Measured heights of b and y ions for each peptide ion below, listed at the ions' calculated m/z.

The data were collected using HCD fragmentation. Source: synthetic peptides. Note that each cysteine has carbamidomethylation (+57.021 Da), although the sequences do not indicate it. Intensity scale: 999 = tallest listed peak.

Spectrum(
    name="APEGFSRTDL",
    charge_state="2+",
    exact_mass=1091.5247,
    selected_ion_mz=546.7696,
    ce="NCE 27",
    mz=[132.102, 169.097, 247.129, 298.140, 348.177, 355.161, 373.185, 423.709, 462.725, 481.222, 504.278, 511.251, 591.310, 738.378, 745.363, 795.400, 846.410, 924.442, 961.437, 1021.495],
    intensity=[17, 145, 3, 68, 6, 23, 6, 9, 9, 59, 25, 999, 112, 76, 8, 436, 7, 400, 8, 46],
    annotation=["y1", "b2", "y2", "b3", "y3", "b4", "b7 2+", "b8 2+", "y8 2+", "b9 2+", "y4", "y9 2+", "y5", "y6", "b7", "y7", "b8", "y8", "b9", "y9"]
)

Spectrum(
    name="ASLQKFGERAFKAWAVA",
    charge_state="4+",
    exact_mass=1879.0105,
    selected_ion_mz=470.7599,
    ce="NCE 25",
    mz=[159.076, 189.123, 400.219, 412.556, 455.254, 478.933, 494.273, 509.277, 510.293, 528.314, 536.960, 540.960, 544.796, 564.639, 574.654, 597.662, 603.325, 603.665, 618.330, 675.382, 676.859, 682.378, 717.896, 732.404, 740.907, 804.936, 810.936, 846.454],
    intensity=[156, 108, 23, 9, 14, 9, 27, 13, 13, 10, 60, 137, 19, 867, 784, 424, 87, 999, 61, 13, 112, 64, 107, 27, 132, 36, 71, 33],
    annotation=["b2", "y2", "b4", "b11 3+", "b12 3+", "b13 3+", "y13 3+", "b9 2+", "y9 2+", "b5", "y14 3+", "b14 3+", "b10 2+", "b15 3+", "y15 3+", "b16 3+", "y11 2+", "y16 3+", "b11 2+", "b6", "y12 2+", "b12 2+", "b13 2+", "b7", "y13 2+", "y14 2+", "b14 2+", "b15 2+"]
)

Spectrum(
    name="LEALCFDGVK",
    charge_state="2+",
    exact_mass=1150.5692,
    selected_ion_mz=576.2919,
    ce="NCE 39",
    mz=[147.113, 243.134, 246.181, 303.203, 314.171, 363.168, 418.230, 565.298, 725.329, 838.413, 909.450, 1038.492],
    intensity=[285, 999, 47, 596, 276, 13, 249, 320, 541, 201, 398, 102],
    annotation=["y1", "b2", "y2", "y3", "b3", "y6 2+", "y4", "y5", "y6", "y7", "y8", "y9"]
)

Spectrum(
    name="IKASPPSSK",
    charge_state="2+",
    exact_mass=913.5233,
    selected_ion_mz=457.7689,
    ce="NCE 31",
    mz=[147.113, 242.186, 258.145, 313.223, 400.255, 401.227, 418.230, 515.282, 602.314, 673.352, 801.446],
    intensity=[121, 149, 29, 22, 99, 450, 50, 825, 253, 999, 117],
    annotation=["y1", "b2", "y5 2+", "b3", "b4", "y8 2+", "y4", "y5", "y6", "y7", "y8"]
)

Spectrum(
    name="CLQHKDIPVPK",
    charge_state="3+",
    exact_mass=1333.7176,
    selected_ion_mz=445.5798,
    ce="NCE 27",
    mz=[147.113, 220.647, 244.166, 274.122, 343.234, 391.684, 398.750, 440.287, 448.226, 467.279, 496.753, 531.309, 553.371, 587.851, 668.398, 782.361, 895.445],
    intensity=[255, 152, 999, 116, 30, 246, 45, 312, 320, 34, 229, 110, 49, 109, 124, 140, 98],
    annotation=["y1", "y4 2+", "y2", "b2", "y3", "b6 2+", "y7 2+", "y4", "b7 2+", "y8 2+", "b8 2+", "y9 2+", "y5", "y10 2+", "y6", "b6", "b7"]
)

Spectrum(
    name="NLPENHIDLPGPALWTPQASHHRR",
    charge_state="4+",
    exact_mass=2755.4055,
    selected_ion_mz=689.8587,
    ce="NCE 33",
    mz=[175.119, 228.134, 325.187, 494.763, 519.611, 545.287, 570.969, 638.326, 684.701, 694.868, 730.387, 730.387, 768.402, 778.913, 807.424, 818.416, 834.431, 843.767, 855.950, 912.492, 933.442, 970.006, 1026.548, 1046.526, 1095.077],
    intensity=[211, 289, 43, 199, 161, 193, 98, 461, 44, 334, 295, 295, 62, 316, 370, 66, 44, 663, 999, 297, 91, 364, 221, 124, 84],
    annotation=["y1", "b2", "b3", "y8 2+", "y13 3+", "y9 2+", "y15 3+", "y10 2+", "y18 3+", "y11 2+", "y12 2+", "y19 3+", "y20 3+", "y13 2+", "y14 2+", "b7", "b15 2+", "y22 3+", "y15 2+", "y16 2+", "b8", "y17 2+", "y18 2+", "b9", "y19 2+"]
)